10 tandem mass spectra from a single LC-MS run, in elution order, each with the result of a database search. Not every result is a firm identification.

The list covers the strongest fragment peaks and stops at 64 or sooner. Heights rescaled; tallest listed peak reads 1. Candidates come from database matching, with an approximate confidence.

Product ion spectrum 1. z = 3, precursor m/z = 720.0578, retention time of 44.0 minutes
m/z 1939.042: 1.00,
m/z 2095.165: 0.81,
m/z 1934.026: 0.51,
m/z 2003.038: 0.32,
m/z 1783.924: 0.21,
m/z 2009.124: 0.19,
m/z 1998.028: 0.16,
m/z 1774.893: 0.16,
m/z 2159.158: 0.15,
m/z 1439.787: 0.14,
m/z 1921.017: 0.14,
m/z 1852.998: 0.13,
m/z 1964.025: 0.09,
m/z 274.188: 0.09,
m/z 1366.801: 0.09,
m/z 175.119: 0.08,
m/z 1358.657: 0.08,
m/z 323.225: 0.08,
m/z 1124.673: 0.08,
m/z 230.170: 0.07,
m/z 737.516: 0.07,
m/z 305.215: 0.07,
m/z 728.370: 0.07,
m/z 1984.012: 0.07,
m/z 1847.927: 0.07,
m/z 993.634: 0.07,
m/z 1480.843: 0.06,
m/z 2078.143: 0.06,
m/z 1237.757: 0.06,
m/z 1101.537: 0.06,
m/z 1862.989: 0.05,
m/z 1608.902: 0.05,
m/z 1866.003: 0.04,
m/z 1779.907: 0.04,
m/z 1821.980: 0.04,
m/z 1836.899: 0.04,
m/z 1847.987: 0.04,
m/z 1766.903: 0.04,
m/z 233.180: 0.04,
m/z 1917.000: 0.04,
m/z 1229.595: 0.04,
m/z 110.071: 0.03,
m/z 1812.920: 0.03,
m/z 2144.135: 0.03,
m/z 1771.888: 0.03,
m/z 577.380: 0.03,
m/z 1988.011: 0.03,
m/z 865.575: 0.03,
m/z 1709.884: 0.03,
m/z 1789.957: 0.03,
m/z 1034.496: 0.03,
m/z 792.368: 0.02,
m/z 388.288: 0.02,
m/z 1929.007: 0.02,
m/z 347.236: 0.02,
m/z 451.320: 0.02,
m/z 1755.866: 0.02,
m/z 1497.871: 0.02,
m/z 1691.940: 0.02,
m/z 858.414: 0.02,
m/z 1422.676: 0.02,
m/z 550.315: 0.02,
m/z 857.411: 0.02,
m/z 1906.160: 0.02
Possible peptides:
- [TMTpro]-K[TMTpro]QQMLENQM[Oxidation]EVR (strong, 90%)
Annotated peaks: 175.119 y1; 274.188 y2; 305.215 cleaved tag; 728.370 y6-CH4SO; 737.516 b1; 792.368 y6; 857.411 y7-CH4SO; 858.414 y7-CH4SO M+1; 865.575 b2; 993.634 b3; 1034.496 y8; 1101.537 y9-CH4SO; 1124.673 b4; 1229.595 y10-CH4SO; 1237.757 b5; 1366.801 b6; 1480.843 b7; 1608.902 b8; 1691.940 b9-CH4SO

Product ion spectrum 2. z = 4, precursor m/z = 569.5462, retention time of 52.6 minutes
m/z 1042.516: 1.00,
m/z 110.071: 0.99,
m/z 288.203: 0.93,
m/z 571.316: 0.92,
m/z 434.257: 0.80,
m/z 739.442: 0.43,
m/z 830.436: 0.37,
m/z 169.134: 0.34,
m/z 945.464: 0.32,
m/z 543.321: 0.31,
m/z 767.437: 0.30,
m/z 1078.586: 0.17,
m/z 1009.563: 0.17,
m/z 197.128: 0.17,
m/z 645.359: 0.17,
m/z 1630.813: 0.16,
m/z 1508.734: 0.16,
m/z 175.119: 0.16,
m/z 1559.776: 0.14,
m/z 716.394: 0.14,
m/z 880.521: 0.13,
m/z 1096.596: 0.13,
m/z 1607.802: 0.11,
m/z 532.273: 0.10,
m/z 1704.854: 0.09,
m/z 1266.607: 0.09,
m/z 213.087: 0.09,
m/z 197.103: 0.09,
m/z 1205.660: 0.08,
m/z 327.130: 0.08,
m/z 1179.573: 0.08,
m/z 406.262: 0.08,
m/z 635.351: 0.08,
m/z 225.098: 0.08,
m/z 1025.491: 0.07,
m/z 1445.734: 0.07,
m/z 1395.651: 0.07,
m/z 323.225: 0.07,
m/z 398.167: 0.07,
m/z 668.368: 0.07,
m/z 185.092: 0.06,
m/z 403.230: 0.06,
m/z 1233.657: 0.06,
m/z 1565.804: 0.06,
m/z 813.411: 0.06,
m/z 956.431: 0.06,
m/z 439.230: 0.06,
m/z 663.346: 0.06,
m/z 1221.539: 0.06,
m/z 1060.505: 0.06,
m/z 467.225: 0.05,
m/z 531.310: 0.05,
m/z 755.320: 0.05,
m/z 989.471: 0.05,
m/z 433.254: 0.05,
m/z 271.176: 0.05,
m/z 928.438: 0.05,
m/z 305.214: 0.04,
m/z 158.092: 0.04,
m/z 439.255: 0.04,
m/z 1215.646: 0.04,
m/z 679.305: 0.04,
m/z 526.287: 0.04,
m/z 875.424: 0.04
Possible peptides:
- [TMTpro]-EHPVIESHPDNALEDLR (very strong, 99%)
Annotated peaks: 110.071 imm. H; 158.092 y1-NH3; 169.134 internal PV-CO; 175.119 y1; 185.092 internal PD-CO; 197.103 internal SH-CO; 197.128 internal PV; 213.087 internal PD; 225.098 internal SH; 271.176 y2-NH3; 288.203 y2; 305.214 cleaved tag; 327.130 internal PDN; 398.167 internal PDNA; 403.230 y3; 406.262 a1; 434.257 b1; 439.255 internal PVIE; 467.225 internal IESH; 526.287 internal PVIES; 532.273 y4; 543.321 a2; 571.316 b2; 645.359 y5; 663.346 internal PVIESH; 668.368 b3; 716.394 y6; 739.442 a4; 767.437 b4; 813.411 y7-NH3; 830.436 y7; 880.521 b5; 928.438 y8-NH3; 945.464 y8; 1009.563 b6; 1025.491 y9-NH3; 1042.516 y9; 1078.586 b7-H2O; 1096.596 b7; 1179.573 y10; 1205.660 a8; 1215.646 b8-H2O; 1233.657 b8; 1266.607 y11; 1395.651 y12; 1445.734 b10; 1508.734 y13; 1559.776 b11; 1607.802 y14; 1630.813 b12; 1704.854 y15

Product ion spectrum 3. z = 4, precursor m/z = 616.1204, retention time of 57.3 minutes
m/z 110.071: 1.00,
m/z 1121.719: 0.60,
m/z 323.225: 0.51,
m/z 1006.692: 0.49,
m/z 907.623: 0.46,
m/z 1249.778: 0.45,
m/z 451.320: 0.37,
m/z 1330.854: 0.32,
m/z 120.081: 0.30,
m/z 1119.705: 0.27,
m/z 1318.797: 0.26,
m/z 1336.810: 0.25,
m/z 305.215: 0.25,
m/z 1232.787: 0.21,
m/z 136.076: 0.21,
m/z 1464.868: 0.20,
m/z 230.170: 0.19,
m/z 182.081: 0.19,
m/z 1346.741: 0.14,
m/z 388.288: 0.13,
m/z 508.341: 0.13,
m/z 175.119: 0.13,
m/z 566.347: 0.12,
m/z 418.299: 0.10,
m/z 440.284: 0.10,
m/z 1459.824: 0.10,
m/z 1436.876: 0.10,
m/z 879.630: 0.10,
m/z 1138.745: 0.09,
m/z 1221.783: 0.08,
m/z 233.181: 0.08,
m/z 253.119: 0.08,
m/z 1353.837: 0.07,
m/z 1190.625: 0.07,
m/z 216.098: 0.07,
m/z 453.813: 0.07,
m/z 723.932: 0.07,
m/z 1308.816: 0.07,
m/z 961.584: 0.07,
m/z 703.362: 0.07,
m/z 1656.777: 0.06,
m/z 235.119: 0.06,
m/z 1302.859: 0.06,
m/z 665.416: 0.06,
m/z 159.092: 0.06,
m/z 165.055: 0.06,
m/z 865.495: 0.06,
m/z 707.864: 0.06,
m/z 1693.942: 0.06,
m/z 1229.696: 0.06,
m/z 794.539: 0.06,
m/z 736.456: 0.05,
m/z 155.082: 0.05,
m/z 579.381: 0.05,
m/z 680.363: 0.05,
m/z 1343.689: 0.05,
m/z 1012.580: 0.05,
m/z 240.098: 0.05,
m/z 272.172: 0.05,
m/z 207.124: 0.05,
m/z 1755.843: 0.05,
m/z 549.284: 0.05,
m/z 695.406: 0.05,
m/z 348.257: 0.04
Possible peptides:
- [TMTpro]-VAK[TMTpro]PDLVHQEAVDK[TMTpro] (very strong, 99%)
Annotated peaks: 110.071 imm. H; 305.215 cleaved tag; 451.320 y1; 566.347 y2; 665.416 y3; 736.456 y4; 865.495 y5; 879.630 a3; 907.623 b3; 1119.705 b5; 1232.787 b6

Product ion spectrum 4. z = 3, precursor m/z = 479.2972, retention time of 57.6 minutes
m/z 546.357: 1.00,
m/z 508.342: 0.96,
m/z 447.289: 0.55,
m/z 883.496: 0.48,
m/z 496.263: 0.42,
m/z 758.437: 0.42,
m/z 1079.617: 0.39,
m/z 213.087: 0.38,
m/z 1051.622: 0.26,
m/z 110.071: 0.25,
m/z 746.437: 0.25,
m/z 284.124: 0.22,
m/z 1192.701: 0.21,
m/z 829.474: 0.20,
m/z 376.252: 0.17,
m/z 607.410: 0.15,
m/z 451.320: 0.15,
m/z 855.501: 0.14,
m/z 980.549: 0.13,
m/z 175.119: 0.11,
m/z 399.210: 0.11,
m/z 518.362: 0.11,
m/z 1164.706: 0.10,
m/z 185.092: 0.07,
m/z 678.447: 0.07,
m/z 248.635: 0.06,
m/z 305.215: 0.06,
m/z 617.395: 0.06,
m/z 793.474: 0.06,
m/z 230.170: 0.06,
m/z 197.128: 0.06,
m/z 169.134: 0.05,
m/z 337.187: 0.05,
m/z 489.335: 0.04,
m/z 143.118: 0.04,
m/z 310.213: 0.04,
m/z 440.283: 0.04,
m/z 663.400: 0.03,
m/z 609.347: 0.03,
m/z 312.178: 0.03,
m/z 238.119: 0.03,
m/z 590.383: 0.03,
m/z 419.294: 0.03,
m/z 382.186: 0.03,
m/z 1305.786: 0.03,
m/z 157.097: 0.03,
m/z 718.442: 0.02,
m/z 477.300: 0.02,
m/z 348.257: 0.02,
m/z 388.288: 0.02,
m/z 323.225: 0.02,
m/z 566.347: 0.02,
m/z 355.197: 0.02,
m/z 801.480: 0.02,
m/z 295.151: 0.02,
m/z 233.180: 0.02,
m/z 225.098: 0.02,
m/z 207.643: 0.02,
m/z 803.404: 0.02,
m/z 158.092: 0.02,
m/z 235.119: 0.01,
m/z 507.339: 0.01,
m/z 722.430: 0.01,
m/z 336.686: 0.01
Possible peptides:
- [TMTpro]-AAVPDAVGK[TMTpro] (very strong, 99%)
Annotated peaks: 157.097 internal VG; 169.134 internal VP-CO; 185.092 internal PD-CO; 197.128 internal VP; 213.087 internal PD; 284.124 internal PDA; 305.215 cleaved tag; 348.257 a1; 376.252 b1; 419.294 a2; 447.289 b2; 451.320 y1; 508.342 y2; 518.362 a3; 546.357 b3; 590.383 y3-NH3; 607.410 y3; 678.447 y4; 718.442 p²⁺; 758.437 b5; 793.474 y5; 801.480 a6; 829.474 b6
Likely co-fragmented peptide: [TMTpro]-AIQEHPVILLPSHR/4 at m/z 479.29, with 175.119 y1; 312.178 y2; 399.210 y3; 489.335 b2; 496.263 y4; 609.347 y5; 617.395 b3; 722.430 y6; 746.437 b4; 883.496 b5; 980.549 b6; 1079.617 b7; 1192.701 b8; 1305.786 b9

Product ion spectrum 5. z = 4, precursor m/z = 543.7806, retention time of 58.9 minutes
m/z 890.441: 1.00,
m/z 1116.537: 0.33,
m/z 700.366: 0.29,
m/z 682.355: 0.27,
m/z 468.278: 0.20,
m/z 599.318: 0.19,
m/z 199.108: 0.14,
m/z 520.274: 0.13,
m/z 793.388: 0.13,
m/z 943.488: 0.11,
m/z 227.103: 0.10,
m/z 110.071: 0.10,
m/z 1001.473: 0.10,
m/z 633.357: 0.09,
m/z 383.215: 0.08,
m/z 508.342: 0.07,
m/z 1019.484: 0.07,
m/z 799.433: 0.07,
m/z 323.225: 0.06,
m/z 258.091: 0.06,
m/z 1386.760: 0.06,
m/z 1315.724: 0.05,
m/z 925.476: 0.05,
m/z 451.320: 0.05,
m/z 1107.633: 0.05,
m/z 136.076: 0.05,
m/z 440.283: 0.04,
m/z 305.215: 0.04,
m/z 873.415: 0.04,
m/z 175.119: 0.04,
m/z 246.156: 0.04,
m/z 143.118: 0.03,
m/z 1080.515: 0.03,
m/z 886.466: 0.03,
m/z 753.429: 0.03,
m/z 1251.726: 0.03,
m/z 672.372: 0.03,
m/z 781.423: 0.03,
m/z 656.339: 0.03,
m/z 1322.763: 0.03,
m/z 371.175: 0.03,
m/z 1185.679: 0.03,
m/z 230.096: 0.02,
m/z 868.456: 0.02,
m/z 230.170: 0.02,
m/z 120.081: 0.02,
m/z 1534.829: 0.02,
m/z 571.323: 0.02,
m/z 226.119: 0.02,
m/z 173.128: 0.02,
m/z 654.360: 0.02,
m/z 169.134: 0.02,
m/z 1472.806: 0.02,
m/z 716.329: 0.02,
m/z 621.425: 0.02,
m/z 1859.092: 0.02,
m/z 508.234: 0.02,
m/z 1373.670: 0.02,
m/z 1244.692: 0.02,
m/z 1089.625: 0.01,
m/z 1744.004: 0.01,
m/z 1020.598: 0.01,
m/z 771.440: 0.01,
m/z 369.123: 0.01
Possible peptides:
- [TMTpro]-YMTVSGLPEPC[Carbamidomethyl]IHHAR (very strong, 99%)
Annotated peaks: 110.071 imm. H; 136.076 imm. Y; 175.119 y1; 199.108 internal PE-CO; 227.103 internal PE; 230.096 internal PC[Carbamidomethyl]-CO; 246.156 y2; 258.091 internal PC[Carbamidomethyl]; 305.215 cleaved tag; 371.175 internal PC[Carbamidomethyl]I; 383.215 y3; 440.283 a1; 468.278 b1; 508.234 internal PC[Carbamidomethyl]IH; 520.274 y4; 571.323 a2; 599.318 b2; 633.357 y5; 672.372 a3; 682.355 b3-H2O; 700.366 b3; 716.329 internal PC[Carbamidomethyl]IHHA; 771.440 a4; 781.423 b4-H2O; 793.388 y6; 799.433 b4; 868.456 b5-H2O; 873.415 y7-NH3; 886.466 b5; 890.441 y7; 925.476 b6-H2O; 943.488 b6; 1001.473 y8-H2O; 1019.484 y8; 1116.537 y9; 1373.670 y12

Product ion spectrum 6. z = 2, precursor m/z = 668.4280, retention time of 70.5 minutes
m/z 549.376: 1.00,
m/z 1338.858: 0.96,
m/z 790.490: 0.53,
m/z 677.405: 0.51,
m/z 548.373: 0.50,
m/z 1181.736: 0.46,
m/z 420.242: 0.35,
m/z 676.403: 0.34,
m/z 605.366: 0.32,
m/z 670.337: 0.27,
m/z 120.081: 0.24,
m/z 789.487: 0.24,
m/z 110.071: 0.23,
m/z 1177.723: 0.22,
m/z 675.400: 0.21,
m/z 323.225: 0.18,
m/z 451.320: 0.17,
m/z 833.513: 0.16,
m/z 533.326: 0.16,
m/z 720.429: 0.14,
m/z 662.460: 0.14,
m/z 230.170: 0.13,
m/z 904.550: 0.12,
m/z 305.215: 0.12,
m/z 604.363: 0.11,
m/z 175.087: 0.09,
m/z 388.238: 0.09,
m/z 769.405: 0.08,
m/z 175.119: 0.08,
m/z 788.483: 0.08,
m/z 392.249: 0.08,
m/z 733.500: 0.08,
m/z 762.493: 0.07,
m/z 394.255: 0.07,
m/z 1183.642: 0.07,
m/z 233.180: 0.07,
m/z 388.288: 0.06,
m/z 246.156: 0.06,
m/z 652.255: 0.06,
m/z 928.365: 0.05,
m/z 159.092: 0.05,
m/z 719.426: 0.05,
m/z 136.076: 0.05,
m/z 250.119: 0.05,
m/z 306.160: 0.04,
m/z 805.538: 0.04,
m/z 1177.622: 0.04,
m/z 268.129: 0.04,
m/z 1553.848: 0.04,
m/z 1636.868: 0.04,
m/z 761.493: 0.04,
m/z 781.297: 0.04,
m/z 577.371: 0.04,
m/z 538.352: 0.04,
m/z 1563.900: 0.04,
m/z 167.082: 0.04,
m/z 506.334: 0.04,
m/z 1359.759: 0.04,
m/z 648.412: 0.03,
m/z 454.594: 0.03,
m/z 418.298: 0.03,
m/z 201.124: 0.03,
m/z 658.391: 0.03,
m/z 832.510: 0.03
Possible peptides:
- [TMTpro]-DLAAIPK[TMTpro] (weak, 60%)
- [TMTpro]-DLAALPK[TMTpro] (weak, 40%)
The sequence fits with Ile and with Leu.
Annotated peaks (first sequence): 305.215 cleaved tag; 392.249 a1; 420.242 b1; 451.320 y1; 533.326 b2; 548.373 y2; 604.363 b3; 675.400 b4; 788.483 b5

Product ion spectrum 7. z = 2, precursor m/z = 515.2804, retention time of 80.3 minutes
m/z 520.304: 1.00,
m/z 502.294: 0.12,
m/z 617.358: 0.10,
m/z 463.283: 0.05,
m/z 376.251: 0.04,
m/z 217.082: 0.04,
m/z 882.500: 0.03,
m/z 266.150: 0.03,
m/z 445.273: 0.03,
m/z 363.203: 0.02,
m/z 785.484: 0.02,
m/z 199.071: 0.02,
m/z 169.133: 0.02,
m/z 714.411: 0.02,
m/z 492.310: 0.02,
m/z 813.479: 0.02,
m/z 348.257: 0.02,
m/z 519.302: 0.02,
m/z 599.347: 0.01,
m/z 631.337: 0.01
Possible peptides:
- [Acetyl]-SSFGTGK[TMTpro] (weak, 60%)
- anything else (weak, 40%)
Annotated peaks: 199.071 b2-H2O; 217.082 b2; 813.479 y5; 882.500 y6-H2O

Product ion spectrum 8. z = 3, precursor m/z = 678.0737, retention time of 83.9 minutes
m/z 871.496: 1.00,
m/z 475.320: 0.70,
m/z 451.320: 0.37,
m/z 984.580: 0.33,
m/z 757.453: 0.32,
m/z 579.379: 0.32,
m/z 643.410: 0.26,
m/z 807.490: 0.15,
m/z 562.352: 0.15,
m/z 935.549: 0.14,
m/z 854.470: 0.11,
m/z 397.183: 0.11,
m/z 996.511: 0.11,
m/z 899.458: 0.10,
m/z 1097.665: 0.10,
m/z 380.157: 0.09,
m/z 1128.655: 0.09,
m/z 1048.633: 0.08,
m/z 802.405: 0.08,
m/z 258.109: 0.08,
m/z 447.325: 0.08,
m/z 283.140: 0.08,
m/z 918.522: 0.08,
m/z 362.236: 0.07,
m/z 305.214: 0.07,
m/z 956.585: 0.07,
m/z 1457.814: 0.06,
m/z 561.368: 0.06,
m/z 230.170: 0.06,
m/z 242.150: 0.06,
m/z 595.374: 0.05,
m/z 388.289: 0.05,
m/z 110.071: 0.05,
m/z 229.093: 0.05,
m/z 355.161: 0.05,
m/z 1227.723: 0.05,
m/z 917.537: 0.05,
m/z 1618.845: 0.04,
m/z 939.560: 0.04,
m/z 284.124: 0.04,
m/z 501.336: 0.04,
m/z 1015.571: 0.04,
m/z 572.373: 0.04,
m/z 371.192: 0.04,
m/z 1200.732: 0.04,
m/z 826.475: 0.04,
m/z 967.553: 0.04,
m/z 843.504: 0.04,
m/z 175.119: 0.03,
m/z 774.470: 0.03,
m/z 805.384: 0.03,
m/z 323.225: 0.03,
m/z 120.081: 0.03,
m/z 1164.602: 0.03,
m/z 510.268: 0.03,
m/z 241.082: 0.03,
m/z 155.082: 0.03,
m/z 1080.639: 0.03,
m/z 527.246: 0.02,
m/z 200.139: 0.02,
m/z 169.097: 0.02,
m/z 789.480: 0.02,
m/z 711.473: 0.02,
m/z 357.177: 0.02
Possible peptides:
- [TMTpro]-GIPANNIIQEVQK[TMTpro] (very strong, 99%)
Annotated peaks: 169.097 internal PA; 229.093 internal NN; 242.150 internal IQ; 258.109 internal QE; 283.140 internal PAN; 305.214 cleaved tag; 357.177 internal QEV; 362.236 b1; 371.192 internal IQE; 397.183 internal PANN; 447.325 a2; 451.320 y1; 475.320 b2; 510.268 internal PANNI; 561.368 y2-H2O; 562.352 y2-NH3; 572.373 b3; 579.379 y2; 643.410 b4; 757.453 b5; 789.480 y4-H2O; 807.490 y4; 843.504 a6; 854.470 b6-NH3; 871.496 b6; 917.537 y5-H2O; 918.522 y5-NH3; 935.549 y5; 956.585 a7; 967.553 b7-NH3; 984.580 b7; 1048.633 y6; 1080.639 b8-NH3; 1097.665 b8

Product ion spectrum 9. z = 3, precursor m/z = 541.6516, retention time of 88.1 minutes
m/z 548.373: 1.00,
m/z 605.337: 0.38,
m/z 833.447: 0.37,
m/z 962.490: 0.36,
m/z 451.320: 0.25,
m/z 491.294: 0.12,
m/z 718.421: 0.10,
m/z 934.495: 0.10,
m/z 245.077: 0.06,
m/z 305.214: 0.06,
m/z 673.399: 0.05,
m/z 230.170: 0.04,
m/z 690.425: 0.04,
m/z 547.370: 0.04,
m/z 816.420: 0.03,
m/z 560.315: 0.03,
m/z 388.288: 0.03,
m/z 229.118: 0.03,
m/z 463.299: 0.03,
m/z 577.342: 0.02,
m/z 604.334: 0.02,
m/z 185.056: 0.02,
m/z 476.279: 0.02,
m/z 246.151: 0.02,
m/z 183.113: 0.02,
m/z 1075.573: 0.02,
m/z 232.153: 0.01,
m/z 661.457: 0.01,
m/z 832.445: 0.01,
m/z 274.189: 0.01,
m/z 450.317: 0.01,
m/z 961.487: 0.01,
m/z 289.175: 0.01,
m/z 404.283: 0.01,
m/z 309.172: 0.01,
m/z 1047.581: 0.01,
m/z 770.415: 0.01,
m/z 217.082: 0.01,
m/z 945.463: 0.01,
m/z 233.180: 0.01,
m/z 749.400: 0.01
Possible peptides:
- [TMTpro]-WNLDELPK[TMTpro] (very strong, 99%)
Annotated peaks: 217.082 internal DE-CO; 229.118 internal LD; 245.077 internal DE; 305.214 cleaved tag; 451.320 y1; 463.299 a1; 491.294 b1; 548.373 y2; 577.342 a2; 605.337 b2; 661.457 y3; 690.425 a3; 718.421 b3; 816.420 b4-NH3; 833.447 b4; 934.495 a5; 945.463 b5-NH3; 962.490 b5; 1047.581 a6; 1075.573 b6

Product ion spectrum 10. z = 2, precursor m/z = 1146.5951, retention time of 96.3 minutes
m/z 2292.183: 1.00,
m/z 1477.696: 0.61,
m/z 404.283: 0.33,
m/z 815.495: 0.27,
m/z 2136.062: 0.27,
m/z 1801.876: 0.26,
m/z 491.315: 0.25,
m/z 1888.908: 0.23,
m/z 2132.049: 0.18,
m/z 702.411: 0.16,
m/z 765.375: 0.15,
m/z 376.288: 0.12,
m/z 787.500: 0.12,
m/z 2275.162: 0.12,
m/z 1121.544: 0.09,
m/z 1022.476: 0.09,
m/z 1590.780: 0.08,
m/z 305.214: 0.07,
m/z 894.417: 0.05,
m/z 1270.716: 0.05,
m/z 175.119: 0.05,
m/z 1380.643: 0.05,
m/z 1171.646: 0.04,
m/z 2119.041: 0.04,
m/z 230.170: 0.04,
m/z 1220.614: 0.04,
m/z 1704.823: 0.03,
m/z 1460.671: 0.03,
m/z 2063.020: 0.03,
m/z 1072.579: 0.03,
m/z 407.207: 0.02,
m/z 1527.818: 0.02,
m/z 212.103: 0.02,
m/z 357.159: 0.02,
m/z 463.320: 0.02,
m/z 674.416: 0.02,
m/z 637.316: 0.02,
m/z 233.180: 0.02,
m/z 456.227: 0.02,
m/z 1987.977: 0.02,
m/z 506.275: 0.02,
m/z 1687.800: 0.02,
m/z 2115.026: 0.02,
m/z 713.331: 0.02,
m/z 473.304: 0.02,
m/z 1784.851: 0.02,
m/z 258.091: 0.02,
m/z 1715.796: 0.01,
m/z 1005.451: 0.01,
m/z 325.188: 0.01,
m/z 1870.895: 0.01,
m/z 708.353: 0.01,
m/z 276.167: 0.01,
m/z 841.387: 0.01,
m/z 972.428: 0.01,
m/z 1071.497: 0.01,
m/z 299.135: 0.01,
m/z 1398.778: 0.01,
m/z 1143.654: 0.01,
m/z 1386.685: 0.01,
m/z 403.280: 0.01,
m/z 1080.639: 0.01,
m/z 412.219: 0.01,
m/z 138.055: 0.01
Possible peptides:
- [TMTpro]-VSPNLPC[Carbamidomethyl]VVQEGAMVMTR (very strong, 99%)
Annotated peaks: 175.119 y1; 212.103 internal PN; 258.091 internal PC[Carbamidomethyl]; 276.167 y2; 299.135 internal SPN; 305.214 cleaved tag; 325.188 internal PNL; 357.159 internal PC[Carbamidomethyl]V; 376.288 a1; 404.283 b1; 407.207 y3; 412.219 internal SPNL; 456.227 internal PC[Carbamidomethyl]VV; 463.320 a2; 473.304 b2-H2O; 491.315 b2; 506.275 y4; 637.316 y5; 674.416 a4; 702.411 b4; 708.353 y6; 713.331 internal PC[Carbamidomethyl]VVQE; 765.375 y7; 787.500 a5; 815.495 b5; 894.417 y8; 1005.451 y9-NH3; 1022.476 y9; 1072.579 b7; 1121.544 y10; 1143.654 a8; 1171.646 b8; 1220.614 y11; 1270.716 b9; 1380.643 y12; 1398.778 b10; 1460.671 y13-NH3; 1477.696 y13; 1527.818 b11; 1590.780 y14; 1687.800 y15-NH3; 1704.823 y15; 1784.851 y16-NH3; 1801.876 y16; 1870.895 y17-H2O; 1888.908 y17; 2292.183 p

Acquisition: The sample was sourced from Rattus norvegicus. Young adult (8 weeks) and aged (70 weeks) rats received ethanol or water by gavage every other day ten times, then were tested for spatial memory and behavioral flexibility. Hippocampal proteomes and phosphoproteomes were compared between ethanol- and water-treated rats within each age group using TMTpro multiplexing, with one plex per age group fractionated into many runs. Recorded for this sample: material: hippocampus; time: young adult (8 weeks old at start); tmt mix: ethanol gavage and water gavage rats; fraction: 6. Protein digestion was performed with trypsin. For these measurements the instrument was Q Exactive HF.